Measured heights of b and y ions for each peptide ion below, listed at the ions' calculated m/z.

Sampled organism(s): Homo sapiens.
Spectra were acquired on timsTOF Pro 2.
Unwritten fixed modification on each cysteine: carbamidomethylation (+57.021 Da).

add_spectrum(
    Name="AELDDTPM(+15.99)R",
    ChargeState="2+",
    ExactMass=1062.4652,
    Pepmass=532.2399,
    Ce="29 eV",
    mz=[201.087, 314.171, 419.207, 429.198, 520.255, 544.225, 635.282, 645.273, 750.309, 863.393, 992.435],
    abundance=[25, 20, 72, 20, 38, 4, 86, 17, 100, 48, 14],
    label=["b2+", "b3+", "y3+", "b4+", "y4+", "b5+", "y5+", "b6+", "y6+", "y7+", "y8+"]
)

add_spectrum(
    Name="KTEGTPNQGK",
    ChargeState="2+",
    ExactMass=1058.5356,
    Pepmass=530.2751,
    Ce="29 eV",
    mz=[332.193, 359.193, 446.236, 517.262, 543.289, 644.336, 701.358, 728.357, 830.400, 856.416, 913.437, 931.448],
    abundance=[48, 43, 20, 46, 50, 54, 67, 63, 41, 19, 61, 100],
    label=["y3+", "b3+", "y4+", "b5+", "y5+", "y6+", "y7+", "b7+", "y8+", "b8+", "b9+", "y9+"]
)

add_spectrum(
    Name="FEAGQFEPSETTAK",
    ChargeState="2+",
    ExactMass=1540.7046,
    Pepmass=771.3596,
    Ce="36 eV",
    mz=[277.118, 319.198, 348.155, 405.177, 420.245, 533.235, 549.288, 636.320, 680.304, 733.373, 809.346, 862.415, 1009.484, 1137.542, 1194.564, 1265.601],
    abundance=[81, 43, 33, 10, 24, 74, 17, 30, 7, 100, 39, 30, 17, 7, 17, 17],
    label=["b2+", "y3+", "b3+", "b4+", "y4+", "b5+", "y5+", "y6+", "b6+", "y7+", "b7+", "y8+", "y9+", "y10+", "y11+", "y12+"]
)

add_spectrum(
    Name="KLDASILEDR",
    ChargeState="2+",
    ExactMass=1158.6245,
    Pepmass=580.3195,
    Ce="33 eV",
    mz=[290.146, 357.213, 419.188, 428.250, 515.282, 532.273, 628.366, 645.357, 732.389, 803.426, 870.493, 918.453, 985.520, 1031.537],
    abundance=[60, 55, 17, 24, 21, 58, 14, 43, 27, 43, 15, 93, 29, 100],
    label=["y2+", "b3+", "y3+", "b4+", "b5+", "y4+", "b6+", "y5+", "y6+", "y7+", "b8+", "y8+", "b9+", "y9+"]
)

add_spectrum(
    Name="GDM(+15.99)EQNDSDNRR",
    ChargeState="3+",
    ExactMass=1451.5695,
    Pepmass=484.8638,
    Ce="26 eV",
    mz=[320.091, 324.165, 381.678, 438.700, 445.263, 502.729, 567.250, 640.768, 647.322],
    abundance=[35, 63, 40, 49, 26, 46, 100, 28, 16],
    label=["b3+", "y5++", "y6++", "y7++", "y3+", "y8++", "y9++", "y10++", "y5+"]
)

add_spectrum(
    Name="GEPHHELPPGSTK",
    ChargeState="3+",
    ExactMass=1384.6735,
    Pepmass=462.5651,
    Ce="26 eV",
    mz=[248.160, 293.663, 335.193, 344.146, 392.214, 400.688, 421.183, 449.214, 483.256, 489.267, 551.786, 558.242, 586.320, 600.312, 664.833, 687.284, 699.404, 800.369, 828.446, 965.505],
    abundance=[24, 25, 26, 32, 16, 25, 13, 28, 28, 47, 39, 19, 100, 34, 20, 30, 6, 11, 5, 18],
    label=["y2+", "y6++", "y3+", "b6++", "y4+", "b7++", "b4+", "b8++", "y9++", "y5+", "y10++", "b5+", "y6+", "y11++", "y12++", "b6+", "y7+", "b7+", "y8+", "y9+"]
)

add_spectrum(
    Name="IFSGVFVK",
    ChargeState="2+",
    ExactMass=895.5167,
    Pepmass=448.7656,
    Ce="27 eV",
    mz=[246.181, 261.160, 393.250, 492.318, 504.282, 549.340, 636.372, 651.350, 750.419, 783.440],
    abundance=[75, 35, 81, 46, 27, 17, 100, 30, 23, 78],
    label=["y2+", "b2+", "y3+", "y4+", "b5+", "y5+", "y6+", "b6+", "b7+", "y7+"]
)

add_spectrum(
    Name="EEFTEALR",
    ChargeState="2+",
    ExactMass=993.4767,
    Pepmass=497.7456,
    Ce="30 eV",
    mz=[259.092, 288.203, 359.240, 488.283, 589.330, 636.251, 736.399, 865.441],
    abundance=[18, 15, 22, 48, 100, 8, 58, 9],
    label=["b2+", "y2+", "y3+", "y4+", "y5+", "b5+", "y6+", "y7+"]
)

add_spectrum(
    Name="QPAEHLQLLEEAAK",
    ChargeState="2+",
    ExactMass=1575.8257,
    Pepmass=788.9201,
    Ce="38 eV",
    mz=[297.156, 418.230, 547.272, 660.356, 773.440, 901.499, 1014.583],
    abundance=[87, 100, 100, 62, 79, 92, 54],
    label=["b3+", "y4+", "y5+", "y6+", "y7+", "y8+", "y9+"]
)

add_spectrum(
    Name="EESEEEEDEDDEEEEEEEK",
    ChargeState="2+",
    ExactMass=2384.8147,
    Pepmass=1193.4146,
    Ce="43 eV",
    mz=[259.092, 276.155, 346.124, 405.198, 534.241, 604.210, 663.283, 733.252, 862.295, 977.322, 1165.438, 1280.465],
    abundance=[57, 98, 93, 63, 87, 24, 100, 63, 43, 67, 48, 24],
    label=["b2+", "y2+", "b3+", "y3+", "y4+", "b5+", "y5+", "b6+", "b7+", "b8+", "y9+", "y10+"]
)

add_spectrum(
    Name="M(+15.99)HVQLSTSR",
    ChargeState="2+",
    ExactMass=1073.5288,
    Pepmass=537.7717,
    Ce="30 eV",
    mz=[285.102, 363.199, 384.170, 563.315, 691.373, 790.442, 927.501],
    abundance=[94, 57, 89, 100, 85, 26, 23],
    label=["b2+", "y3+", "b3+", "y5+", "y6+", "y7+", "y8+"]
)

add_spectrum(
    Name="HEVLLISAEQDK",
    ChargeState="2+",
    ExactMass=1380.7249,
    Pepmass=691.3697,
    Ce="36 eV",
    mz=[262.140, 267.109, 366.177, 390.198, 479.261, 519.241, 590.278, 592.345, 677.310, 705.429, 790.394, 792.461, 863.499, 903.478, 992.541, 1016.562, 1115.631, 1120.600, 1235.627, 1244.673],
    abundance=[22, 75, 100, 27, 49, 33, 26, 78, 83, 49, 64, 12, 9, 37, 3, 45, 28, 6, 3, 10],
    label=["y2+", "b2+", "b3+", "y3+", "b4+", "y4+", "y5+", "b5+", "y6+", "b6+", "y7+", "b7+", "b8+", "y8+", "b9+", "y9+", "y10+", "b10+", "b11+", "y11+"]
)

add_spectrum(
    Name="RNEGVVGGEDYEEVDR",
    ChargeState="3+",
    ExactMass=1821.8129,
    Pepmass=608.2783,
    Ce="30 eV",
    mz=[290.146, 356.690, 389.214, 400.194, 405.685, 457.215, 463.199, 507.236, 518.257, 527.720, 556.284, 584.741, 588.768, 634.276, 647.299, 653.289, 655.352, 712.374, 767.344, 769.395, 810.363, 898.438, 925.390, 1013.465, 1054.432, 1111.454, 1168.475],
    abundance=[26, 22, 3, 16, 25, 31, 18, 18, 29, 18, 100, 17, 13, 14, 34, 15, 50, 11, 3, 29, 28, 13, 16, 10, 11, 14, 3],
    label=["y2+", "b7++", "y3+", "b3+", "y6++", "b4+", "y7++", "b10++", "y4+", "y8++", "b5+", "y10++", "b11++", "y11++", "y5+", "b12++", "b6+", "b7+", "b14++", "b8+", "y6+", "b9+", "y7+", "b10+", "y8+", "y9+", "y10+"]
)